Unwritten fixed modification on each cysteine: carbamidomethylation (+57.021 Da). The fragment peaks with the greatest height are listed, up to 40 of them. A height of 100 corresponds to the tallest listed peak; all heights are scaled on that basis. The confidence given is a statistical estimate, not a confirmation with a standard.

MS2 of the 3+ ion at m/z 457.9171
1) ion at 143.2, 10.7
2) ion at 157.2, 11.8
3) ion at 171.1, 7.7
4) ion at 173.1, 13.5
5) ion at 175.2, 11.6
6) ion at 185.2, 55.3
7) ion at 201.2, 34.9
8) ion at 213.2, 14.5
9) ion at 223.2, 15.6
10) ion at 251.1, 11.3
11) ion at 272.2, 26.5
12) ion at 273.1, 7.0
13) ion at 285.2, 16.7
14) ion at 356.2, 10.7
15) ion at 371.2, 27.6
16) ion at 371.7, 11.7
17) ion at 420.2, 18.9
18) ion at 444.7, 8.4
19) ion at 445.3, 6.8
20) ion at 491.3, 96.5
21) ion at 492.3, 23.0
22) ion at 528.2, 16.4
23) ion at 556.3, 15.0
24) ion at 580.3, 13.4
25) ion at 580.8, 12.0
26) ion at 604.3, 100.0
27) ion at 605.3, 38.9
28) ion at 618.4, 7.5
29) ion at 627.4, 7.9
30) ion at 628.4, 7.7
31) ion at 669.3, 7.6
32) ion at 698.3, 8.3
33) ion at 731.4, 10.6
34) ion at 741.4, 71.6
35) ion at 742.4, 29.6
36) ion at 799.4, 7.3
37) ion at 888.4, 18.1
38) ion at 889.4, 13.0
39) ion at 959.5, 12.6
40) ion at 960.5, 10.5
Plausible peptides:
- IVAEAFHIASTGR (confident)
Chemical formula: C61H98N18O18; Monoisotopic mass: 1370.7306 Da; Mass error: -0.9 ppm; Protein: Acetolactate synthase (Tery_2843, Q110Q7); Location: 152-164; Organism: Trichodesmium erythraeum
Assignments: 157.2 = y1-H2O, 175.2 = y1, 185.2 = a2, 213.2 = b2, 371.2 = y7²⁺, 420.2 = y4, 444.7 = y8²⁺, 491.3 = y5, 492.3 = y5+i, 580.3 = y11²⁺, 604.3 = y6, 605.3 = y6+i, 741.4 = y7, 742.4 = y7+i, 888.4 = y8, 889.4 = y8+i, 959.5 = y9

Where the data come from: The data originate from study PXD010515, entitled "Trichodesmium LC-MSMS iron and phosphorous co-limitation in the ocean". The origin of the sample is Trichodesmium erythraeum IMS101. Sample conditions: strain: IMS101. Protein digestion was performed with trypsin. Measured on Orbitrap Fusion. Low-resolution MS/MS; allow 0.5 m/z on fragment masses.